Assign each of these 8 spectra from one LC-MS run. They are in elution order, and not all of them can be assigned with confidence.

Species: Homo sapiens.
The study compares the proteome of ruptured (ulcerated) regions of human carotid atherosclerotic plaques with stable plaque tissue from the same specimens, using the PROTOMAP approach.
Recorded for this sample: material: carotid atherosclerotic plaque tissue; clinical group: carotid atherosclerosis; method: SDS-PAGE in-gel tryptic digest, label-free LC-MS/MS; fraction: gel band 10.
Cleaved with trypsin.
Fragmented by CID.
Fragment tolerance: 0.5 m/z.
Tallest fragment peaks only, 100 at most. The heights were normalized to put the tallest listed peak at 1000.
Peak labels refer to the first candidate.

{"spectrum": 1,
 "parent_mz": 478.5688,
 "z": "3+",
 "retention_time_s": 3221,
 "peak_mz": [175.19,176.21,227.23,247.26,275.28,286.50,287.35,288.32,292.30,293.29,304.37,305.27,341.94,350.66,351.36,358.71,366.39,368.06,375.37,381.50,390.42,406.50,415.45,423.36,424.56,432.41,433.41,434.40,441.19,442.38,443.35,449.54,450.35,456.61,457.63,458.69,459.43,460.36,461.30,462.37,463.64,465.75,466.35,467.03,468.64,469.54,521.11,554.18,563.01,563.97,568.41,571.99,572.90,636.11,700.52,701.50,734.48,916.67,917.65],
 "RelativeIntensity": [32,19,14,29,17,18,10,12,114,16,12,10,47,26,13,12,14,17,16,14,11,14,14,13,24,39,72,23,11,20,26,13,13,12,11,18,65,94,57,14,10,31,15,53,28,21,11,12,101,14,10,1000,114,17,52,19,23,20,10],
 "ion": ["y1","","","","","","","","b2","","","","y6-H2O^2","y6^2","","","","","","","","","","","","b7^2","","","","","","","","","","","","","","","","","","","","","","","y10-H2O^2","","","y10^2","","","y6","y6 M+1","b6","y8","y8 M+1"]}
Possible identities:
1. YKPESEELT(-18.01)AER (moderate, 70%)
2. YKPESEE(-18.01)LTAER (very low, 10%)
3. something else (very low, 20%)
The fragments leave the site open.

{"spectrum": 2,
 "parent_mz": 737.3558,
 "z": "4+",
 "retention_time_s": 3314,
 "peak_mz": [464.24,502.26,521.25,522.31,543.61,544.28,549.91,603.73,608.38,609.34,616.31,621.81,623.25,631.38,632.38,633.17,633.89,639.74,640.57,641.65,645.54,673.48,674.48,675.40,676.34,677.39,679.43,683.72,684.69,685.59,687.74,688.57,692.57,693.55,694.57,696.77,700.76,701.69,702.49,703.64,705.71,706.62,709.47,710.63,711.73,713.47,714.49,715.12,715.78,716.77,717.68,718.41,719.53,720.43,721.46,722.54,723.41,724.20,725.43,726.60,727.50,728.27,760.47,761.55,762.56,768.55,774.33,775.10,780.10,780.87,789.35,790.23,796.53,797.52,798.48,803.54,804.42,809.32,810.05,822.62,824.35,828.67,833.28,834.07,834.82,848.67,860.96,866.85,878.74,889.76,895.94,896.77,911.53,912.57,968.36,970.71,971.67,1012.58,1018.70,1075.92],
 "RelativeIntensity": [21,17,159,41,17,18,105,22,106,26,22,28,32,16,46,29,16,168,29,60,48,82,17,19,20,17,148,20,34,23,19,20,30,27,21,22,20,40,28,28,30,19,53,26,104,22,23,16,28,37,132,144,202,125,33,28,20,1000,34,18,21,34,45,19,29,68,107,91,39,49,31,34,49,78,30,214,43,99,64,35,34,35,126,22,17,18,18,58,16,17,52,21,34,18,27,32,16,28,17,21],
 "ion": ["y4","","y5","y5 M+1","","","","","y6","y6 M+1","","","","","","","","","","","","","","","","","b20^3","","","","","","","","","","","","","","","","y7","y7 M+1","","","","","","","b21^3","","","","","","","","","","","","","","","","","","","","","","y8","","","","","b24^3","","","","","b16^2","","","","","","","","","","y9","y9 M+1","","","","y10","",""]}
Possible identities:
1. QEKPAEKPAETPVATSPTATDSTSGDSSR isolated at M+1 (high, 90%)
Chemical formula: C120H197N35O51; Monoisotopic mass: 2944.3898 Da; Explained intensity: 19%

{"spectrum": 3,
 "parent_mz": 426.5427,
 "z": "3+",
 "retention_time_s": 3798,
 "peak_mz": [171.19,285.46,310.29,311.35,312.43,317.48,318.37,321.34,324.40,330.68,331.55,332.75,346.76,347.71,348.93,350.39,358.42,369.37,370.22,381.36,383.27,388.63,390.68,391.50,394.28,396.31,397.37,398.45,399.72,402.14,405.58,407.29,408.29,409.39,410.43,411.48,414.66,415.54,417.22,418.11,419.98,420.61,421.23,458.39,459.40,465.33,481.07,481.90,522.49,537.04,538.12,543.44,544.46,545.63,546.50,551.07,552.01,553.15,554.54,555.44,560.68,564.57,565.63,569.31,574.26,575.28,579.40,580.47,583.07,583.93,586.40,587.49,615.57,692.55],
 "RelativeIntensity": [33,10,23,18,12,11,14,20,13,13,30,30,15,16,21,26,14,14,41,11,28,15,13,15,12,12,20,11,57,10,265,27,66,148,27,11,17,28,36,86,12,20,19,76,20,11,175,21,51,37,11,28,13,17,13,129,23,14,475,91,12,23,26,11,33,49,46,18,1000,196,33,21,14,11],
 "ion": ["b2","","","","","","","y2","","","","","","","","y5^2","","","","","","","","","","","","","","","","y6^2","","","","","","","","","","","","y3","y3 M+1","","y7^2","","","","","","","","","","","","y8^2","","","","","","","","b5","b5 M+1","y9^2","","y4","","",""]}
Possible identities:
1. LGM(+15.99)FNIQHC(+71.04)K (moderate, 70%)
2. something else (very low, 30%)

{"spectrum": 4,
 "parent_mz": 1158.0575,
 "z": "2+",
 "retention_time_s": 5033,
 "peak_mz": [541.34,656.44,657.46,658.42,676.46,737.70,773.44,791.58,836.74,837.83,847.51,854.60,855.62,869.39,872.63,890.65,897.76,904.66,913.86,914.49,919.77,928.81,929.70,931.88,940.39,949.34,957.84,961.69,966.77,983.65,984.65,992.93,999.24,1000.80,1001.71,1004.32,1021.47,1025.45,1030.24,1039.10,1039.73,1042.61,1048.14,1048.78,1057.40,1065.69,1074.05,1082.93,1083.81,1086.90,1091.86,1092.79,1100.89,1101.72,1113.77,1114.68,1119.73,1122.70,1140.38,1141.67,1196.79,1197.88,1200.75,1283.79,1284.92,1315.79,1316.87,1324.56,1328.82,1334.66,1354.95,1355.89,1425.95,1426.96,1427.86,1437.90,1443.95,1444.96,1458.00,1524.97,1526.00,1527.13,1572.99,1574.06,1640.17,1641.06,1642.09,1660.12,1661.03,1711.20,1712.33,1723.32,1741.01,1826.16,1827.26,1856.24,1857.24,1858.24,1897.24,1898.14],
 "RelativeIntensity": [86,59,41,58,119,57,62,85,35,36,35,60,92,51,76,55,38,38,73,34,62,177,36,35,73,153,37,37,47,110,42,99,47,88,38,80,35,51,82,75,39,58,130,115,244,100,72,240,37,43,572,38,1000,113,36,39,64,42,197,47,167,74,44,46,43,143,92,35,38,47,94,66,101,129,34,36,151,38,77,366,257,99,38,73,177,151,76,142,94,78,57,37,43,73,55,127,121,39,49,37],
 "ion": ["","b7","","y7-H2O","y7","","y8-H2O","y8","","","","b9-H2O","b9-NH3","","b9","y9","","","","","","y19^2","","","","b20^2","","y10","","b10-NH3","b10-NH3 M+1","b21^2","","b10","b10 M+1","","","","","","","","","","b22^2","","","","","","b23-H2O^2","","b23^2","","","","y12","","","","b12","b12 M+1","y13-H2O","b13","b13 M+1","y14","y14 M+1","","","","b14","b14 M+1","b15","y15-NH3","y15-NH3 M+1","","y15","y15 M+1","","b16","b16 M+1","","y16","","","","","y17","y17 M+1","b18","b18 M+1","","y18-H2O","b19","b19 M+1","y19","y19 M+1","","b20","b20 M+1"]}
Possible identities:
1. VGDSTPVSEKPVSAAVDAN(+0.98)ASESP (high, 85%)
2. something else (very low, 15%)
Chemical formula: C96H155N25O41; Monoisotopic mass: 2314.0812 Da; Explained intensity: 64%; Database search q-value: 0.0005

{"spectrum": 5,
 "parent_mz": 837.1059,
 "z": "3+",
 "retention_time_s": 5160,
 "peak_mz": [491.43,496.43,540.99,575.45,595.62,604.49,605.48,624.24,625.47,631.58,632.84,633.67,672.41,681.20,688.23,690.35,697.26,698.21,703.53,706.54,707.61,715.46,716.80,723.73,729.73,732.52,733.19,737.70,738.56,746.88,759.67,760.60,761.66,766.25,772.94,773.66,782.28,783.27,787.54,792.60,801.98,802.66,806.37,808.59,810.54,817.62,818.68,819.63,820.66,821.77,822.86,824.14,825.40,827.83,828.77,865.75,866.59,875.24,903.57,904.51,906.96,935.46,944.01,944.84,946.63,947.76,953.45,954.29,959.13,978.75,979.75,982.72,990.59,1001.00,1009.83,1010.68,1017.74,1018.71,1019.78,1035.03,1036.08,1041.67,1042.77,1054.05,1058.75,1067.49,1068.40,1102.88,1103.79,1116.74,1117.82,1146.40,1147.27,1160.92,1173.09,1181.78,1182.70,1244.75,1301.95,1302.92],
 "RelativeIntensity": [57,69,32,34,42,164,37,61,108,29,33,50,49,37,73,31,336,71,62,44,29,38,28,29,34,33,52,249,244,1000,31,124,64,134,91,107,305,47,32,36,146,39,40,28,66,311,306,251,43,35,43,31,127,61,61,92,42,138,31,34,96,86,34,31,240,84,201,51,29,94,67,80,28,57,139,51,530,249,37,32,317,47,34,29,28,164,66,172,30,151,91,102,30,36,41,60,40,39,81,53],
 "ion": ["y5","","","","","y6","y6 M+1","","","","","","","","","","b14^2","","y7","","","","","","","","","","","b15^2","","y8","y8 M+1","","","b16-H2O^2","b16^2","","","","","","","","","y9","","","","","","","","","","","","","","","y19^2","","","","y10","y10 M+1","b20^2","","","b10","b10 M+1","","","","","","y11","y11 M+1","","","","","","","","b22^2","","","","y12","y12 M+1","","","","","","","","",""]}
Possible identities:
1. SPRPTSAPAITQGQ(+0.98)VAEGGVLDASAK (low, 40%)
2. SPRPTSAPAITQ(+0.98)GQVAEGGVLDASAK (very low, 35%)
3. something else (very low, 25%)
The fragments leave the site open.

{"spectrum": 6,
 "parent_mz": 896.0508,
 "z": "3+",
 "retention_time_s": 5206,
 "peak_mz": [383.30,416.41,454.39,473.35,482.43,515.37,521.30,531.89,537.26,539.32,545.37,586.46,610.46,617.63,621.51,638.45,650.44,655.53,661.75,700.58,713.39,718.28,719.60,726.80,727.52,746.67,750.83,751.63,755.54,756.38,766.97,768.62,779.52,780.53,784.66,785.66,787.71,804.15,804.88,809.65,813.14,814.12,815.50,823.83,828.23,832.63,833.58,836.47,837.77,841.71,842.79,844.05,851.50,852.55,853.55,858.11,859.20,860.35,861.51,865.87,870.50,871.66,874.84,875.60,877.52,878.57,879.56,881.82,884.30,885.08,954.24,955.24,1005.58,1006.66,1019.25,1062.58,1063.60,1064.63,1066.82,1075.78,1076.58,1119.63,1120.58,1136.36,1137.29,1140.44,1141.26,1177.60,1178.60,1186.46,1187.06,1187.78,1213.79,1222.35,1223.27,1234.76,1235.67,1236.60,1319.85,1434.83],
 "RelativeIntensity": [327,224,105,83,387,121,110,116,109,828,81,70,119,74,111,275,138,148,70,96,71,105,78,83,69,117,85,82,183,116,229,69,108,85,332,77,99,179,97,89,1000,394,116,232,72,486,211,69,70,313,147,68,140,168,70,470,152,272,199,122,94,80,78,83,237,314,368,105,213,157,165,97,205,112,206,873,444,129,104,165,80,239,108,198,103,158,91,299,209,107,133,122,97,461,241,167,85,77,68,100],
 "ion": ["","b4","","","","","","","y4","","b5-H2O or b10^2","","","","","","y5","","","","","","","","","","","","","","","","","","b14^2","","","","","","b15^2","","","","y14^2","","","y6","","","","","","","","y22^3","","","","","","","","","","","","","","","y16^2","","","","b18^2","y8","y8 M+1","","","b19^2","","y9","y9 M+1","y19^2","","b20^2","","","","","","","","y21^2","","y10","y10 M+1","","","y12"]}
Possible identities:
1. DKATFGC(+57.02)HDGYSLDGPEE(+57.02)IEC(+57.02)TK (very low, 35%)
2. DKATFGC(+57.02)HDGYSLDGPE(+57.02)EIEC(+57.02)TK (very low, 25%)
3. DKATFGC(+57.02)HDGYSLD(+57.02)GPEEIEC(+57.02)TK (very low, 5%)
4. something else (very low, 35%)
The fragments leave the site open.

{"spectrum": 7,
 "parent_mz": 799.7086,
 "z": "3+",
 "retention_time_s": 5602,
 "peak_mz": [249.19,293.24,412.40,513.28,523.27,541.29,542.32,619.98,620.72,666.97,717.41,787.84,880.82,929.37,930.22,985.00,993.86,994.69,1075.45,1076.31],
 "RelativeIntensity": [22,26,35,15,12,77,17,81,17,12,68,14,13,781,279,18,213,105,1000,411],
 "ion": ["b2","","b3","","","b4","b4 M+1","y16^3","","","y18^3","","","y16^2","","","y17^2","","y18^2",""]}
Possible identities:
1. TFYEPGEE(+14.02)ITYSC(+57.02)KPGYVSR (very low, 20%)
2. TFYEPGE(+14.02)EITYSC(+57.02)KPGYVSR (very low, 10%)
3. TFYEPGEEITYSC(+57.02)K(+14.02)PGYVSR (very low, 5%)
4. something else (moderate, 65%)
The fragments leave the site open.

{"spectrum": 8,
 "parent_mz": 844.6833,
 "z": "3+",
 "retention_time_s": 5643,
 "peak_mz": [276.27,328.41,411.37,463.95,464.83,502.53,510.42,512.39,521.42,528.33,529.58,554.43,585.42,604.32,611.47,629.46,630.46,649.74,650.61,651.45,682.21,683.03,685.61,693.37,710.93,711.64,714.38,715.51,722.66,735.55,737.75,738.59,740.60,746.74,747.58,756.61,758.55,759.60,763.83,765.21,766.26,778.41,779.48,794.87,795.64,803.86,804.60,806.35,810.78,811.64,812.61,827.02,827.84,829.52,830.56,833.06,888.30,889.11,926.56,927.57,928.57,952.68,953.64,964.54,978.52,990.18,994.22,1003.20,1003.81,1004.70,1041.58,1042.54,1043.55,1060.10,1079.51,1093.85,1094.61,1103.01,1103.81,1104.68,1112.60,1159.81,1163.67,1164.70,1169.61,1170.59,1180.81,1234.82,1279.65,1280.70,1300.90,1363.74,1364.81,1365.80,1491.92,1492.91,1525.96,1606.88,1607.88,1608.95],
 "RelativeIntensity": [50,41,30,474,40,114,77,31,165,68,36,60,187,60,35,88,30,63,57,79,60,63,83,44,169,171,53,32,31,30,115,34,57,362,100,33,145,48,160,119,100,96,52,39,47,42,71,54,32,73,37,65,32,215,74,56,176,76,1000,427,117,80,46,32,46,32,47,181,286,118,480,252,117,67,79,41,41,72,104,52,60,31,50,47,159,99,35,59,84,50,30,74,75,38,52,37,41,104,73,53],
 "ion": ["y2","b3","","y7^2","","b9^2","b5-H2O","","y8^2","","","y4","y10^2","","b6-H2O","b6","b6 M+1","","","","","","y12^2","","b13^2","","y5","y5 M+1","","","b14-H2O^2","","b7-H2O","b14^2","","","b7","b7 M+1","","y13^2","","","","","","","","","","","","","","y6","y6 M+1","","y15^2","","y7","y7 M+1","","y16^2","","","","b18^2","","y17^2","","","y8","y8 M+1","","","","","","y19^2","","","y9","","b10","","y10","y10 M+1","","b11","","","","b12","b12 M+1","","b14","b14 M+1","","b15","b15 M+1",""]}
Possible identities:
1. EVVSLTEAC(+71.04)C(+57.02)AEGADPDC(+57.02)YDTR (moderate, 75%)
2. something else (very low, 25%)